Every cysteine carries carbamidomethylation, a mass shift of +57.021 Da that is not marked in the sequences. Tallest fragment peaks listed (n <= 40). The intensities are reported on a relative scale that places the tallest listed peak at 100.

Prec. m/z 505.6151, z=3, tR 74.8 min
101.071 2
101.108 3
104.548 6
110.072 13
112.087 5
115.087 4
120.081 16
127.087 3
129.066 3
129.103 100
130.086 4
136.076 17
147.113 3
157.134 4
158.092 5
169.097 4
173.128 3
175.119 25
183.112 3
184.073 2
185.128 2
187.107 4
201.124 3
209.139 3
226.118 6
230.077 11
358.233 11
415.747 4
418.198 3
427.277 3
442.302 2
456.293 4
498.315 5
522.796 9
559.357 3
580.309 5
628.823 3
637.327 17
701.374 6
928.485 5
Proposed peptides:
  IKNDVDDSLALRR - confident
Calculated mass: 1513.8213 Da
Intensity explained: 31%
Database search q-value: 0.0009
From protein: Succinate dehydrogenase iron-sulfur subunit (L490_3451, A0ABR4RIG5)
Residues: 45-57
Protein's organism: Bordetella bronchiseptica
Order not fixed by the main ion series: V5-D6, S8-R12
Identified fragments:
101.071 2 unknown
101.108 3 immonium K
104.548 6 unknown
110.072 13 unknown
112.087 5 immonium R-NH3
115.087 4 unknown
120.081 16 unknown
127.087 3 unknown
129.066 3 unknown
129.103 100 unknown
130.086 4 unknown
136.076 17 unknown
147.113 3 unknown
157.134 4 unknown
158.092 5 y1-NH3+
169.097 4 unknown
173.128 3 unknown
175.119 25 y1+
183.112 3 unknown
184.073 2 unknown
185.128 2 unknown
187.107 4 unknown
201.124 3 unknown
209.139 3 unknown
226.118 6 unknown
230.077 11 unknown
358.233 11 y6++
415.747 4 y7++
418.198 3 unknown
427.277 3 y3-NH3+
442.302 2 unknown
456.293 4 unknown
498.315 5 y4-NH3+
522.796 9 y9++
559.357 3 unknown
580.309 5 y10++
628.823 3 y11-NH3++
637.327 17 y11++
701.374 6 y12++
928.485 5 y8-NH3+

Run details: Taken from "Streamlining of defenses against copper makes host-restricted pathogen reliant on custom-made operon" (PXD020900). The biological source of the sample is Bordetella bronchiseptica. Conditions of this sample: material: cells; medium: Stainer-Scholte medium. Digest: trypsin. Spectrometer: Q Exactive.